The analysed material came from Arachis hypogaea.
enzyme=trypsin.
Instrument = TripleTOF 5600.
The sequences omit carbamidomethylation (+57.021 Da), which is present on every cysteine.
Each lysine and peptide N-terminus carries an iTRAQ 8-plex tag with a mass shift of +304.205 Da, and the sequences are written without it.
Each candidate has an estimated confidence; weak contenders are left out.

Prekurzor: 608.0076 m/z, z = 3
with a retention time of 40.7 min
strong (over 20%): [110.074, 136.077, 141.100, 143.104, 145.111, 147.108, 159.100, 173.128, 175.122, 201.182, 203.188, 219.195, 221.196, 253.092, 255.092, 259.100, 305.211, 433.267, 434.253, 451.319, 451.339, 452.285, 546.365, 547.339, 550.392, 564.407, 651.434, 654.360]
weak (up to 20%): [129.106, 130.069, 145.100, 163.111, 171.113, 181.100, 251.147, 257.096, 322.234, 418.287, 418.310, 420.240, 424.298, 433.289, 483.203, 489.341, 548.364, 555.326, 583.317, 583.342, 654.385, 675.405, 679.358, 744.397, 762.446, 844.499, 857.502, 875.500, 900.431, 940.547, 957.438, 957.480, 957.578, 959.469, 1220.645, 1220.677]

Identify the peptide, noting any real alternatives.
FMAMN(deam)GLTSLK
Estimated confidence: 0.98
Other candidates: none in contention

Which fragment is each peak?
y1 at 451.32 | b1 at 452.29 | tag ion at 305.21 | y3 at 651.43 | b3 at 654.36 | y2 at 564.41 | b2 at 583.32 | b6 at 957.44 | b5 at 900.43 | y5(2+) at 433.29 | a2 at 555.33

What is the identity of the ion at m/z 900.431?
m/z 900.431 = b5; the first 5 residues (FMAMN), charge 1+.